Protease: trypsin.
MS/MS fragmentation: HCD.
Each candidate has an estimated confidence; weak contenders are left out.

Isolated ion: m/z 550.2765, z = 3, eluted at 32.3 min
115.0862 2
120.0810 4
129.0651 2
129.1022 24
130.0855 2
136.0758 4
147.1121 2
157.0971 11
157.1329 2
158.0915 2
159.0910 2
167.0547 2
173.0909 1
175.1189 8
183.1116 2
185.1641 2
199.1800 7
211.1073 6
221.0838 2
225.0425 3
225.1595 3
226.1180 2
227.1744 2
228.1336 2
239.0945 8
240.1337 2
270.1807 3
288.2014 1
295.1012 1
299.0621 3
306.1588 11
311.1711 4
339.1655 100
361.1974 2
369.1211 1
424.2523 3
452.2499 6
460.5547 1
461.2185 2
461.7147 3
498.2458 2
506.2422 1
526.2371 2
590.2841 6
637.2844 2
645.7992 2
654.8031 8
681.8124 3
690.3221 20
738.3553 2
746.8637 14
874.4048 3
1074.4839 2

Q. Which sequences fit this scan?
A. [Carbamyl]-LLAEKEREMAEMR - almost certain

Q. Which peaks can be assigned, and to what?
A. 175.1189: y1 | 306.1588: y2 | 506.2422: y4 | 637.2844: y5 | 461.7147: y7++ | 526.2371: y8++ | 590.2841: y9++ | 654.8031: y10++ | 690.3221: y11++ | 460.5547: y11+++ | 746.8637: y12++ | 498.2458: y12+++ | 157.0971: b1 | 270.1807: b2 | 158.0915: y1-NH3 | 645.7992: y10-H2O++ | 681.8124: y11-NH3++ | 738.3553: y12-NH3++ | 452.2499: b4-H2O | 129.1022: a1